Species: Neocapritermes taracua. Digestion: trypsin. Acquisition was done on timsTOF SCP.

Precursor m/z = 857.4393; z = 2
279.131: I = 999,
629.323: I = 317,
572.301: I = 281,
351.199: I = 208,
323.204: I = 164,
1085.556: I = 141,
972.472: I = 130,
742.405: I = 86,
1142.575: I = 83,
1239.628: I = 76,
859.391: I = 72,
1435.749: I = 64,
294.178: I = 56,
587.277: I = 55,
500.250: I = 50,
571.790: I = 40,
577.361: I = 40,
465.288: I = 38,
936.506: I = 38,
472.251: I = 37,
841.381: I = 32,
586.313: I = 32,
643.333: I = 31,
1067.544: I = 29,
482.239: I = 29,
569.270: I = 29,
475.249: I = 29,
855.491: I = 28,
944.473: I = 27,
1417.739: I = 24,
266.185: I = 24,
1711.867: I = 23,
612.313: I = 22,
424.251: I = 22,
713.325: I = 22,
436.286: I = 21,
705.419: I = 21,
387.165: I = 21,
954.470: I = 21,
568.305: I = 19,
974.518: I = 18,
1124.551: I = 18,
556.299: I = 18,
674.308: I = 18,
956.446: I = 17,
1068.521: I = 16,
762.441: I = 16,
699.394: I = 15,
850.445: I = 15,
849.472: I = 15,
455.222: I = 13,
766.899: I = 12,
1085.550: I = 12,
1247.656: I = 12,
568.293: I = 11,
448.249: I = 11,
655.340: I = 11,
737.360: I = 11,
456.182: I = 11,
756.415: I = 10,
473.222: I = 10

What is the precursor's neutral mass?
The expression (m/z − 1.00728) × 2 evaluates to 1712.864 Da.

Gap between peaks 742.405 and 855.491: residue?
For a gap of 113.086, the match is leucine or isoleucine (L/I), with residue mass 113.084.

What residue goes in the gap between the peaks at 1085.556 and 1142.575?
Delta = 57.019; match: glycine (G) (residue mass 57.021).

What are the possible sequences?
#1 GPTMLSSGQLIGPPVPY: 99%

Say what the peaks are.
ion	m/z
y2	279.13
PPV internal	294.18
GPPV internal	351.20
b4	387.17
a5	472.25
y4	475.25
b5-H2O	482.24
b5	500.25
b6-H2O	569.27
y5	572.30
b6	587.28
y6	629.32
b7	674.31
b8-H2O	713.33
y7	742.41
b9-H2O	841.38
y8	855.49
b9	859.39
a10	944.47
b10-H2O	954.47
b10	972.47
b11-H2O	1067.54
b11-NH3	1068.52
b11	1085.56
b12	1142.58
b13	1239.63
b15-H2O	1417.74
b15	1435.75

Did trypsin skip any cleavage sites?
Missed sites: 0.

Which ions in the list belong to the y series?
y2, y4, y5, y6, y7 and y8.